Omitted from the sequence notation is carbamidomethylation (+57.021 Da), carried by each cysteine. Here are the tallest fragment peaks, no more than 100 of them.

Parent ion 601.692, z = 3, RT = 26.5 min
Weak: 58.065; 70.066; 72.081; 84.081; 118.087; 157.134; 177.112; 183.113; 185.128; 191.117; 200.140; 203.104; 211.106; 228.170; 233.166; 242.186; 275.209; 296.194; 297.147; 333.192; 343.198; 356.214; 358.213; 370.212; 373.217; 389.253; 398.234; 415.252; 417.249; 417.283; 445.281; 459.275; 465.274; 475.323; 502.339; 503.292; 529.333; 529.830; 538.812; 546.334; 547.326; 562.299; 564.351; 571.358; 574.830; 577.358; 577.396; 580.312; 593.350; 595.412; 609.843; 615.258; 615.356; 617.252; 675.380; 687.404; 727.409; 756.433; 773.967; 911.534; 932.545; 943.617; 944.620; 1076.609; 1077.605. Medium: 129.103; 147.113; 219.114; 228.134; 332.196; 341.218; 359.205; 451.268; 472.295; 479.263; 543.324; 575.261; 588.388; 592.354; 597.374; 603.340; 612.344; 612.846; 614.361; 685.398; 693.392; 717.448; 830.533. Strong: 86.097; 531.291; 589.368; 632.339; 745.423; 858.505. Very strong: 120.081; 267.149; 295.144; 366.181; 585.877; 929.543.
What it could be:
1. LKFLPTFSLAAAALPSR [50%]
Assigned peaks: immonium P at 70.066; immonium K-NH3 at 84.081; immonium L/I at 86.097; immonium F at 120.081; y4-NH3²⁺ at 228.134; b2 at 242.186; y7²⁺ at 343.198; y3 at 359.205; y8-NH3²⁺ at 370.212; b3 at 389.253; b7-H2O²⁺ at 415.252; y4 at 472.295; b4 at 502.339; y5 at 543.324; y6 at 614.361; y7 at 685.398; y8 at 756.433

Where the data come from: enzyme=trypsin. The technique used to fragment the peptides was CID.